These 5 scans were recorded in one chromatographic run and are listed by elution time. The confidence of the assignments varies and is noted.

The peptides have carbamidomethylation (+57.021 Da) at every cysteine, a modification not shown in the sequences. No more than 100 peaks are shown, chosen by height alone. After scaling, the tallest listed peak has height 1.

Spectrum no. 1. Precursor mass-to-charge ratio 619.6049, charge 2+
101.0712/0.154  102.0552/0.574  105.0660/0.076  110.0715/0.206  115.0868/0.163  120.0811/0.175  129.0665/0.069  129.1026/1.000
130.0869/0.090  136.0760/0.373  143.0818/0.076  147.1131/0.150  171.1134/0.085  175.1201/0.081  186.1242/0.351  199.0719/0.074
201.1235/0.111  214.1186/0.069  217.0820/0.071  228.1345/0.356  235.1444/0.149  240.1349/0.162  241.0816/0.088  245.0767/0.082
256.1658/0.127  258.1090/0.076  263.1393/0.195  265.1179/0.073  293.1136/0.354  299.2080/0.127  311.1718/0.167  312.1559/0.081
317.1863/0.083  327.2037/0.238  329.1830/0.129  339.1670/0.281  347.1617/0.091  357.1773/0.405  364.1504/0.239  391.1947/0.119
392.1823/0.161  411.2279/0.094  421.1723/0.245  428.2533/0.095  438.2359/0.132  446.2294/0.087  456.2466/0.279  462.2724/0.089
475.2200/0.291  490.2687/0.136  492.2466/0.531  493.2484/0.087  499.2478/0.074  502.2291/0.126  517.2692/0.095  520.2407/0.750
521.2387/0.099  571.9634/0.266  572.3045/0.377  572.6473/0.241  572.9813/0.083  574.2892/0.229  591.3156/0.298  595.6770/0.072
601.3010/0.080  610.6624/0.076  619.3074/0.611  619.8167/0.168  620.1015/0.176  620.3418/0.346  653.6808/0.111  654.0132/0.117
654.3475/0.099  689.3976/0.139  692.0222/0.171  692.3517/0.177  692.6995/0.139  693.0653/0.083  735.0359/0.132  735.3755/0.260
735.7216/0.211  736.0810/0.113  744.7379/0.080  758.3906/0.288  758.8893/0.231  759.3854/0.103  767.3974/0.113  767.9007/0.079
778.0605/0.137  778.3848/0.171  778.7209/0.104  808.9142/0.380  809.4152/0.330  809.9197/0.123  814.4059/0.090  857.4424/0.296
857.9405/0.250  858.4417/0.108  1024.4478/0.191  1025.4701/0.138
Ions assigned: nothing assigned
Top candidate: unidentified

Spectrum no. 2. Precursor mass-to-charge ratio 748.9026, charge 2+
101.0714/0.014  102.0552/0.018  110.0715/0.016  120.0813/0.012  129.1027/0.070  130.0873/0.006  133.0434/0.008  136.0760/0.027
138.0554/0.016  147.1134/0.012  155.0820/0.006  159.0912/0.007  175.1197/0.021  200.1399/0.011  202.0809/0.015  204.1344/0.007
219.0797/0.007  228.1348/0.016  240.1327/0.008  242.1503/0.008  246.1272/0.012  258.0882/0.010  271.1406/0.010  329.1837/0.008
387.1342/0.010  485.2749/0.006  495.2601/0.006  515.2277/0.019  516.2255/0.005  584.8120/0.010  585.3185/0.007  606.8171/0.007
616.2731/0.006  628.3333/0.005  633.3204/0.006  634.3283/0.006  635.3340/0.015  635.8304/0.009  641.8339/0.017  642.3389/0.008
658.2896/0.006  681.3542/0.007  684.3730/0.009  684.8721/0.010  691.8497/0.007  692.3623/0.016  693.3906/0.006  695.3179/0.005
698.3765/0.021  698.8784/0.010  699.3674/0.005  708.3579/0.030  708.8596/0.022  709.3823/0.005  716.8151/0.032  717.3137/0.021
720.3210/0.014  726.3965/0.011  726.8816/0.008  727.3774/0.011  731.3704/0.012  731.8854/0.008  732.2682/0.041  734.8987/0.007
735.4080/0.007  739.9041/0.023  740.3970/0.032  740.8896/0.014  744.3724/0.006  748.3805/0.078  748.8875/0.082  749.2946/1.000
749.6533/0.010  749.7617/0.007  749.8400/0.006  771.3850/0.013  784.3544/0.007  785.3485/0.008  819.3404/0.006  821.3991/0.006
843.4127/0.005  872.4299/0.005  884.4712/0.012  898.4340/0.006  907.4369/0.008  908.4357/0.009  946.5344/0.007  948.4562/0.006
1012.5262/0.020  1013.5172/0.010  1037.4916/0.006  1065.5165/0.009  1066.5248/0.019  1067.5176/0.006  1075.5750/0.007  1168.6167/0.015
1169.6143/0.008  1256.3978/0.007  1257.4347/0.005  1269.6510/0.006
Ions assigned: nothing assigned
Top candidate: unknown

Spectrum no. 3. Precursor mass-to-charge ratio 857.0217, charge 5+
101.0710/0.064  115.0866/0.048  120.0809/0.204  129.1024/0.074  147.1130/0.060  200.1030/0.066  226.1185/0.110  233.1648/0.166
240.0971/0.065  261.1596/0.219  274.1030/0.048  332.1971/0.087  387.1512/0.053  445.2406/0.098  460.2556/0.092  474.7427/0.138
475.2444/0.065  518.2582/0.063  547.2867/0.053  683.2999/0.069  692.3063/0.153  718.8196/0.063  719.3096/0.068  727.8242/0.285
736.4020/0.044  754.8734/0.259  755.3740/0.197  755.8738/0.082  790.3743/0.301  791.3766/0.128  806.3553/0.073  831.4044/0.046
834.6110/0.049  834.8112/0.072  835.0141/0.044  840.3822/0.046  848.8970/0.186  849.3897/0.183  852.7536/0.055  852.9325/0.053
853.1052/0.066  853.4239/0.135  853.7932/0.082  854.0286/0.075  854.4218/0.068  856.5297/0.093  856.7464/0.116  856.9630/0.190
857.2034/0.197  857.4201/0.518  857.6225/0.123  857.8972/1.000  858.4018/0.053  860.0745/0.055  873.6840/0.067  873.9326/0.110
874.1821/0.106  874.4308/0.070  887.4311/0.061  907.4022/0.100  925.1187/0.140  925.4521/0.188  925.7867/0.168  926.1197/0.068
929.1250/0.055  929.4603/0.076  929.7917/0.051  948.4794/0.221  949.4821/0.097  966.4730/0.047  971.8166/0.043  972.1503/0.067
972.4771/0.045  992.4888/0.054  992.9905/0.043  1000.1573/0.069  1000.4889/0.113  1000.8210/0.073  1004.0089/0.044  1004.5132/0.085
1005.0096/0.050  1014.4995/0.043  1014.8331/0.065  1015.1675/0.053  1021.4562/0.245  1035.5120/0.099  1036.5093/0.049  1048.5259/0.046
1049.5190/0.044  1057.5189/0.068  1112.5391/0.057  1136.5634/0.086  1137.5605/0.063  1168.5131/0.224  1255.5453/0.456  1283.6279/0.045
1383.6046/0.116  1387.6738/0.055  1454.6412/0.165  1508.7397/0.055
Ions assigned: 101.0710 imm(Q) | 120.0809 imm(F) | 129.1024 y(1)-H2O | 147.1130 y(1) | 226.1185 PQ internal | 240.0971 b(3)-H2O | 261.1596 y(2) | 274.1030 SGE internal | 387.1512 b(4) | 445.2406 y(4) | 474.7427 y(8)^2 | 475.2444 y(8)^2 iso1 | 518.2582 y(9)^2 | 736.4020 y(6) | 754.8734 y(13)^2 | 755.3740 y(13)^2 iso1 | 755.8738 y(13)^2 iso2 | 790.3743 b(7) | 791.3766 b(7) iso1 | 852.7536 y(23)^3 | 852.9325 y(15)^2 | 853.4239 p-H2O^5 | 887.4311 b(8) | 925.1187 b(25)^3 | 925.4521 b(25)^3 iso1 | 925.7867 b(25)^3 iso2 | 926.1197 b(25)^3 iso3 | 929.1250 y(25)^3 | 929.4603 y(25)^3 iso1 | 929.7917 y(25)^3 iso2 | 948.4794 y(8) | 949.4821 y(8) iso1 | 966.4730 b(9)-H2O | 971.8166 y(26)^3 | 972.1503 y(26)^3 iso1 | 972.4771 y(26)^3 iso2 | 1000.1573 b(27)^3 | 1000.4889 b(27)^3 iso1 | 1000.8210 b(27)^3 iso2 | 1014.4995 y(27)^3 | 1014.8331 y(27)^3 iso1 | 1015.1675 y(27)^3 iso2 | 1035.5120 y(9) | 1036.5093 y(9) iso1 | 1112.5391 b(10) | 1136.5634 y(10) | 1137.5605 y(10) iso1 | 1283.6279 y(11) | 1508.7397 y(13)
Top candidate: (ac)-ASGEQKFPPQQQQTQPGKEHAMTPVPQFTSPDYKPSNK
Assignment confidence: firm
Not ruled out: none in contention

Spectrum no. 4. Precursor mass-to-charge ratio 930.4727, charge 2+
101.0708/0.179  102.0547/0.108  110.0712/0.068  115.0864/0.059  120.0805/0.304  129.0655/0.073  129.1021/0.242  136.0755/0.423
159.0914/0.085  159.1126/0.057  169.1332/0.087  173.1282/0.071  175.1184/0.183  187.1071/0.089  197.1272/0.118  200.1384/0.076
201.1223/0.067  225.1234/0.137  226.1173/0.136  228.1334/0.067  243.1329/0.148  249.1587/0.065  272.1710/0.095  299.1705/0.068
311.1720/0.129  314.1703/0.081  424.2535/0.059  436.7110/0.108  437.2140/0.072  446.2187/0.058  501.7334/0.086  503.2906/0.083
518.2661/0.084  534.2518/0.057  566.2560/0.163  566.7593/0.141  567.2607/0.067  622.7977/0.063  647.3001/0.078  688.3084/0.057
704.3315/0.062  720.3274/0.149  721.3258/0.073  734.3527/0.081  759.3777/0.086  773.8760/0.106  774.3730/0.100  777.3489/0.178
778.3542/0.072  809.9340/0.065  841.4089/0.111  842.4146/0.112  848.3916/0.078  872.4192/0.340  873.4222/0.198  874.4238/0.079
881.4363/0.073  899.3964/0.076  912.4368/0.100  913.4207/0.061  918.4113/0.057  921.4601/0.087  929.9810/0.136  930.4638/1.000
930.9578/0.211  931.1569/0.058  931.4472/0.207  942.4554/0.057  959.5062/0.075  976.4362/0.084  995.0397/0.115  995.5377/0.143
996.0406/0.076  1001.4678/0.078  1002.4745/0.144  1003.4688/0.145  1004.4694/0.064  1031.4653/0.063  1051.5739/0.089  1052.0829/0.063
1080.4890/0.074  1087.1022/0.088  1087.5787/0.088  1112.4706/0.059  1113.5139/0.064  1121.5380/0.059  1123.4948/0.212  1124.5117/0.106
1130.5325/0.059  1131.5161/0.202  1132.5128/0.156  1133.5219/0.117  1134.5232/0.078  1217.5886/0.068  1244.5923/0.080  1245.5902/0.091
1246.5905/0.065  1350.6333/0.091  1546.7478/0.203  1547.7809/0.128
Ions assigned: nothing assigned
Top candidate: not identified

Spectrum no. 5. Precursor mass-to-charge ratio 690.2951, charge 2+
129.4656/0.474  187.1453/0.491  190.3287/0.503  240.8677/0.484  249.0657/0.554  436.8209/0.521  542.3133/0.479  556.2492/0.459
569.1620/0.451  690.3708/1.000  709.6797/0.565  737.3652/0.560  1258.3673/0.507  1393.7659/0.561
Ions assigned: nothing assigned
Top candidate: none found

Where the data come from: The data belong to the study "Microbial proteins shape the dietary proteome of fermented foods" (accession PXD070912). Bead-beating lysis in 5% SDS, S-Trap digestion with trypsin, 1 µg peptides on 75 cm PepMap C18 nanoLC, 140 min gradient, Orbitrap Exploris 480 DDA top-15. The sample: material: tempeh; extract: SDS lysate, S-Trap tryptic peptides. The protease used was trypsin. Instrument = Orbitrap Exploris 480; fragmentation = HCD.